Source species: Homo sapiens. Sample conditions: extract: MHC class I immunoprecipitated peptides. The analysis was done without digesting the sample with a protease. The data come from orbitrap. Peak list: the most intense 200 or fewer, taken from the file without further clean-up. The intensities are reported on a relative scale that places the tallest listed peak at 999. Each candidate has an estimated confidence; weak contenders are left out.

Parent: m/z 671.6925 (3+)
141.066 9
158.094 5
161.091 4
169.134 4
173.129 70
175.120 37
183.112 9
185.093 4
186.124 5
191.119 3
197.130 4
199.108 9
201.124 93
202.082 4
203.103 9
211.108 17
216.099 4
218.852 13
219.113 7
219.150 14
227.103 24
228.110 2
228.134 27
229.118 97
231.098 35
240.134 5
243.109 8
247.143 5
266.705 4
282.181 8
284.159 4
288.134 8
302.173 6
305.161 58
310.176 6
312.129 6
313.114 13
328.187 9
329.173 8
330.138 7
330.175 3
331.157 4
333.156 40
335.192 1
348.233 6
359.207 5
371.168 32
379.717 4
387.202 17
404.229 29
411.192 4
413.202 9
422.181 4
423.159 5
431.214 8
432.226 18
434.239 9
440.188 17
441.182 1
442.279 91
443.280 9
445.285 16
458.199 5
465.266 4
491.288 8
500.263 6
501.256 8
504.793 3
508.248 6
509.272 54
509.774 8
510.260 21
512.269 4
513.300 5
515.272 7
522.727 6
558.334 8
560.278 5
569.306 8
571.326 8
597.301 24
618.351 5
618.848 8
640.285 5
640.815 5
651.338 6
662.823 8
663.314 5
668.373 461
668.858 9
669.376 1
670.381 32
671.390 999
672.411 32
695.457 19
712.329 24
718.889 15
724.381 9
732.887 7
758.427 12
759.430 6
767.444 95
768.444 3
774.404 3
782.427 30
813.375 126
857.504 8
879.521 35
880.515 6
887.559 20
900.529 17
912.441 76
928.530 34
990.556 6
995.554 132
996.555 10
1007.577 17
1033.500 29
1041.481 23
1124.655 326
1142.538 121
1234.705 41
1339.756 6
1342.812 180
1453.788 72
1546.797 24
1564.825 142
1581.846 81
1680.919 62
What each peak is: 758.43 y8, 379.72 y8++, 857.50 y9 +V, 928.53 y10 +A, 1124.66 y12 +PV, 1339.76 y14 +SQ, 1453.79 y15 +N, 1581.85 y16 +Q, 1680.92 y17 +V, 333.16 b4, 432.23 b5 +V, 560.28 b6 +Q, 228.13 y2-H2O, 229.12 y2-NH3, 618.35 y13-NH3++, 718.89 y15-NH3++, 782.43 y16-H2O++, 158.09 a3, 305.16 a4, 404.23 a5, 458.20 internal QNSQ, 759.43 y8 isotope
Peptide matches: {"GGAFVQNSQPVAVRGGGGKQV": "good"}
Mods: none
Intensity explained: 21%
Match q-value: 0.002
Protein match: Kinesin-1 heavy chain (KIF5B, P33176)
Species: Homo sapiens